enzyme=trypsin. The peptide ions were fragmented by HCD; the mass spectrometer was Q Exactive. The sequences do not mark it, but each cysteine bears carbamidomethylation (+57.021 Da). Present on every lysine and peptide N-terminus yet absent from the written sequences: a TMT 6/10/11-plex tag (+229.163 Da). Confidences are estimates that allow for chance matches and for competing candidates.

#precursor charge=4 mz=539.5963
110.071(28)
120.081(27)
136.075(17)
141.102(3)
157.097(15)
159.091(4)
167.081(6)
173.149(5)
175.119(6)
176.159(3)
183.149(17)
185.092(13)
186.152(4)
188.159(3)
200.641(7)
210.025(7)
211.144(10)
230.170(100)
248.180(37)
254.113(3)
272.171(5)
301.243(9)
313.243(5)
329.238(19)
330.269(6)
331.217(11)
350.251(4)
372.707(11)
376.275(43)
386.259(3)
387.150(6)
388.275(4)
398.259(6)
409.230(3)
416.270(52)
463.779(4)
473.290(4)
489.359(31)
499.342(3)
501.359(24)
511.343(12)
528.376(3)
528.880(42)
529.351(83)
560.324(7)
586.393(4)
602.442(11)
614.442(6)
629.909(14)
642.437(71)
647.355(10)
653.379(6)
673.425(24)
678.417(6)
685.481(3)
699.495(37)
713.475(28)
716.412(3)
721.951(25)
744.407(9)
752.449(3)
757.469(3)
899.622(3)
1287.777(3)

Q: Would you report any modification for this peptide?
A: None to report.

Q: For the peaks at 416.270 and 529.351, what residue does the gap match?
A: With a residue mass of 113.084, leucine or isoleucine (L/I) matches the gap of 113.081.

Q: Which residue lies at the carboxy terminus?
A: K (lysine).

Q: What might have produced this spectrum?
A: VSILAPSSDKPLIK - 99%

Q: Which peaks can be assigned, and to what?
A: internal-PS-CO (157.097) | internal-PS-H2O (167.081) | internal-PL-CO (183.149) | internal-PS (185.092) | internal-PL (211.144) | cleaved tag (230.170) | a1 (301.243) | b1 (329.238) | y4++ (350.251) | y1 (376.275) | internal-PSSD (387.150) | a2 (388.275) | b2-H2O (398.259) | b2 (416.270) | internal-DK (473.290) | y2 (489.359) | a3 (501.359) | b3-H2O (511.343) | y5++ (528.880) | b3 (529.351) | internal-SDK (560.324) | y6++ (586.393) | y3 (602.442) | a4 (614.442) | y7++ (629.909) | b4 (642.437) | internal-SSDK (647.355) | y8++ (673.425) | a5 (685.481) | y4 (699.495) | b5 (713.475) | y9++ (721.951) | internal-PSSDK (744.407) | y10++ (757.469)

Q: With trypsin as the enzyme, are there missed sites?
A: No, none.

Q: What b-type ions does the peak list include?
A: b1, b2, b3, b4 and b5.

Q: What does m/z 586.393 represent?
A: What appears at m/z 586.393 is y6++, namely the last 6 residues (DKPLIK), charge 2+.